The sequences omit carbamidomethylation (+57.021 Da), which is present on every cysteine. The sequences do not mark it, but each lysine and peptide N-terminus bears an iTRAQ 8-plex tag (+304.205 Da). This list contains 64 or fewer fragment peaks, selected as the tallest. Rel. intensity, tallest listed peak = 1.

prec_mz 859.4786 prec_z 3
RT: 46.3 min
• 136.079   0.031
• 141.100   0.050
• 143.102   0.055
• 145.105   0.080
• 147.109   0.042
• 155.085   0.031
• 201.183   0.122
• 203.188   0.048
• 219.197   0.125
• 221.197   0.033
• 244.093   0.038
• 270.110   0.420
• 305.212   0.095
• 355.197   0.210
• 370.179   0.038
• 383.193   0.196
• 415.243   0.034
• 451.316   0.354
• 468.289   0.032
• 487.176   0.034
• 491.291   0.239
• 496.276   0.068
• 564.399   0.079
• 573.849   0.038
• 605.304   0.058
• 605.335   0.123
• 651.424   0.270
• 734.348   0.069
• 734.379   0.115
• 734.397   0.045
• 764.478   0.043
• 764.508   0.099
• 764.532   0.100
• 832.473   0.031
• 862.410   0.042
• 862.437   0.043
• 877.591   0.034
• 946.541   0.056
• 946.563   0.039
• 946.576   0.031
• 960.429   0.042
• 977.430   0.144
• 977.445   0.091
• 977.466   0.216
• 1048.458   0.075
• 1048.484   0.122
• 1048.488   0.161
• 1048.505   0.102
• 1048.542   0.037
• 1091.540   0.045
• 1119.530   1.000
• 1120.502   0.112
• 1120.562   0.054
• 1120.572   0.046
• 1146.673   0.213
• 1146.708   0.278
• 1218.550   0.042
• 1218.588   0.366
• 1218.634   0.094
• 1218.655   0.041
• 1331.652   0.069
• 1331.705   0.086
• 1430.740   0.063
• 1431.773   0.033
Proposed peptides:
  WNEQDAAVLVPGDIISIK (0.99)
Modifications: only the fixed ones
Molecular formula: C103[13C]14H190N28[15N]2O34
Share of listed intensity explained: 62%
Bond coverage: 15 of 17
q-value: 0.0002
Annotation:
• 136.079   0.031 (n/a)
• 141.100   0.050 (n/a)
• 143.102   0.055 (n/a)
• 145.105   0.080 (n/a)
• 147.109   0.042 (n/a)
• 155.085   0.031 (n/a)
• 201.183   0.122 (n/a)
• 203.188   0.048 (n/a)
• 219.197   0.125 (n/a)
• 221.197   0.033 (n/a)
• 244.093   0.038 (int. NE)
• 270.110   0.420 (int. PGD)
• 305.212   0.095 (intact tag)
• 355.197   0.210 (n/a)
• 370.179   0.038 (n/a)
• 383.193   0.196 (int. PGDI)
• 415.243   0.034 (n/a)
• 451.316   0.354 (y(1))
• 468.289   0.032 (n/a)
• 487.176   0.034 (int. NEQD)
• 491.291   0.239 (b(1))
• 496.276   0.068 (int. PGDII)
• 564.399   0.079 (y(2))
• 573.849   0.038 (y(8)++)
• 605.304   0.058 (n/a)
• 605.335   0.123 (b(2))
• 651.424   0.270 (y(3))
• 734.348   0.069 (n/a)
• 734.379   0.115 (b(3))
• 734.397   0.045 (n/a)
• 764.478   0.043 (n/a)
• 764.508   0.099 (y(4))
• 764.532   0.100 (n/a)
• 832.473   0.031 (n/a)
• 862.410   0.042 (n/a)
• 862.437   0.043 (b(4))
• 877.591   0.034 (y(5))
• 946.541   0.056 (n/a)
• 946.563   0.039 (n/a)
• 946.576   0.031 (n/a)
• 960.429   0.042 (b(5)-NH3)
• 977.430   0.144 (n/a)
• 977.445   0.091 (n/a)
• 977.466   0.216 (b(5))
• 1048.458   0.075 (n/a)
• 1048.484   0.122 (n/a)
• 1048.488   0.161 (n/a)
• 1048.505   0.102 (b(6))
• 1048.542   0.037 (n/a)
• 1091.540   0.045 (a(7))
• 1119.530   1.000 (b(7))
• 1120.502   0.112 (n/a)
• 1120.562   0.054 (n/a)
• 1120.572   0.046 (n/a)
• 1146.673   0.213 (n/a)
• 1146.708   0.278 (y(8))
• 1218.550   0.042 (n/a)
• 1218.588   0.366 (b(8))
• 1218.634   0.094 (n/a)
• 1218.655   0.041 (n/a)
• 1331.652   0.069 (n/a)
• 1331.705   0.086 (b(9))
• 1430.740   0.063 (b(10))
• 1431.773   0.033 (n/a)

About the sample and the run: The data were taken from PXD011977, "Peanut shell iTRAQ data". Species of origin: Arachis hypogaea. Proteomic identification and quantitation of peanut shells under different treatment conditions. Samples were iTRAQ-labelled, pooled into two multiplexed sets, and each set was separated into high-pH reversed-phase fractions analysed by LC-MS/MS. Recorded for this sample: run type: fraction series; material: shell; extract: high-pH reversed-phase peptide fraction; itraq channels: mixed treatment conditions. Protease: trypsin. The peptides were measured on TripleTOF 5600.